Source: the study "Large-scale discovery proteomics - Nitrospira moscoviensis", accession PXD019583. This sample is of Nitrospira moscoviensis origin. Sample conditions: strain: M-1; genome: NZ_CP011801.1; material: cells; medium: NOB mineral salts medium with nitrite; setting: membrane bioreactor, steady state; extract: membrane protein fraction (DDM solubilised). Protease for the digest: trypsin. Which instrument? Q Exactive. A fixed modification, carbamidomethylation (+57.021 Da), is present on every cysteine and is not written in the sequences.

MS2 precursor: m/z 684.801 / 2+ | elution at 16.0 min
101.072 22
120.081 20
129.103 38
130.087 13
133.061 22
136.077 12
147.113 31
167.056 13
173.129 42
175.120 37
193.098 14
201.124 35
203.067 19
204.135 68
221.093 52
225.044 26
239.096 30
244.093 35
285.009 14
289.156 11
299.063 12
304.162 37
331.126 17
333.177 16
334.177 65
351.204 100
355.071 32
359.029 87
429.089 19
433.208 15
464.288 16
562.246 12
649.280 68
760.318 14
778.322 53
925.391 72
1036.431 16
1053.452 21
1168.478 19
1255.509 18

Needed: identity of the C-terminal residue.
Residue: arginine (R).

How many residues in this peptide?
11 amino acid residues.

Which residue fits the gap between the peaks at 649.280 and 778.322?
Difference 129.042, in line with glutamate (E) (residue mass 129.043).

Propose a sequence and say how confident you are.
LSDQFESEEER (almost certain, 99%)

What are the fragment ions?
925.39  y(7)
649.28  y(5)
778.32  y(6)
173.13  a(2)
304.16  y(2)
175.12  y(1)
201.12  b(2)
101.07  Imm-Q
1053.45  y(8)
120.08  Imm-F
1168.48  y(9)
1255.51  y(10)
331.13  internal-SDQ
1036.43  y(8)-NH3
433.21  y(3)
760.32  y(6)-H2O
562.25  y(4)